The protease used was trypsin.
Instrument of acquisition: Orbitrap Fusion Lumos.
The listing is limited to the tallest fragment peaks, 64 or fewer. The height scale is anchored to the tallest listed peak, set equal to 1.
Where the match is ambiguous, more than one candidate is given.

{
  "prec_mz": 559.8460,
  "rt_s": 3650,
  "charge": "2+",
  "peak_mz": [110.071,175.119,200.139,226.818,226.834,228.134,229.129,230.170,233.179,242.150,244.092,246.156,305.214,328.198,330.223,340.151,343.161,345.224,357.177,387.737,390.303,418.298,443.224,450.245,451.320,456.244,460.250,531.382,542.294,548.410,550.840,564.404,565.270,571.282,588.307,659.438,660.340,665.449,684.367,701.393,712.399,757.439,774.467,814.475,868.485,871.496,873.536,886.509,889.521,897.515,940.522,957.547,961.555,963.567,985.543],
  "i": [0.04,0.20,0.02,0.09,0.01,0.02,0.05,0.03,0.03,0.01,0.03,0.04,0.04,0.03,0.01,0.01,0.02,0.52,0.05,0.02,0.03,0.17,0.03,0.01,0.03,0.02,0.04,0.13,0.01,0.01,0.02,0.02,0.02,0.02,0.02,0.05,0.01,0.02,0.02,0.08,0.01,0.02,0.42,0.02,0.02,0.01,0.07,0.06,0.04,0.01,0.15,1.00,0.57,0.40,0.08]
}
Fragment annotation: 175.119 is y1; 229.129 is y2-NH3; 246.156 is y2; 305.214 is tag ion; 328.198 is y3-NH3; 343.161 is int. QDV; 345.224 is y3; 357.177 is int. LQD; 390.303 is a1; 418.298 is b1; 443.224 is y4-NH3; 456.244 is int. LQDV; 460.250 is y4; 531.382 is b2; 550.840 is parent-H2O++; 571.282 is y5-NH3; 588.307 is y5; 659.438 is b3; 684.367 is y6-NH3; 701.393 is y6; 757.439 is b4-NH3; 774.467 is b4; 873.536 is b5
Potential peptides:
  (tmtpro)-LLQDVAR: 0.99
PTMs: a TMTpro tag on the N-terminus
Calculated monoisotopic mass: 1117.6780 Da
Bonds covered: 6 of 6
Precursor neutral mass: 1117.677 Da